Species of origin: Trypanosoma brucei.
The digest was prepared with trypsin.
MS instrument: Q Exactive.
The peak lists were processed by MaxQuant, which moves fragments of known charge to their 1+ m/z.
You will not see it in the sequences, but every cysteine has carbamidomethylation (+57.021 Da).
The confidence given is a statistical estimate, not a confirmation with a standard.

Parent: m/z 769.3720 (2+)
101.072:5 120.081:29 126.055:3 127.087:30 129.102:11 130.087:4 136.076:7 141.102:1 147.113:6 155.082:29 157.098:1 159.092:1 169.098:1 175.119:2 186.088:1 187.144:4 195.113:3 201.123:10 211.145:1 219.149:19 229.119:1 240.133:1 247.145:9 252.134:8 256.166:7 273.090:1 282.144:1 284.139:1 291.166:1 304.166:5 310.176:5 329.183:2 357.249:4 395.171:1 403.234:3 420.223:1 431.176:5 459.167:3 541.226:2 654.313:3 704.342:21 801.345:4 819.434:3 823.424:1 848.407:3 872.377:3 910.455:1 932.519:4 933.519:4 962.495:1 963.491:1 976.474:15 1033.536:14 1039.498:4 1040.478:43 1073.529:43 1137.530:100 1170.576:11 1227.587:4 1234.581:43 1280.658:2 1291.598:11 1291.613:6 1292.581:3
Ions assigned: y1 +K (147.113), y3 +GS (291.166), y5 +SM(diox) (541.226), y6 +L (654.313), y7 +M(ox) (801.345), y8 +A (872.377), y10 +PA (1040.478), y11 +P (1137.530), y12 +P (1234.581), y13 +G (1291.598), b2 +FV (247.145), b3 +G (304.166), y1-H2O (129.102), y1-NH3 (130.087), y10-CH4SO (976.474), y11-CH4SO (1073.529), y12-CH4SO (1170.576), b10-CH4SO (933.519), a2 (219.149), internal-GP-CO (127.087), internal-PA-CO (141.102), internal-GP (155.082), internal-VG (157.098), internal-PA (169.098), internal-PP (195.113), internal-LS (201.123), internal-PAA (240.133), internal-GPP (252.134), imm. F (120.081)
Assignment: FVGPPPAAM(ox)LSM(diox)GSK
Confidence: probable
Other candidates: none found
Mods: oxidation on M9 and dioxidation on M12; Elemental formula: C67H108N16O21S2; Precursor mass error: -1.4 ppm; Share of listed intensity explained: 78%; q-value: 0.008; Species: Trypanosoma brucei; Observed mass: 1536.729 Da; Order not fixed by the main ion series: F1-V2, P6-A7, S11-M12, G13-S14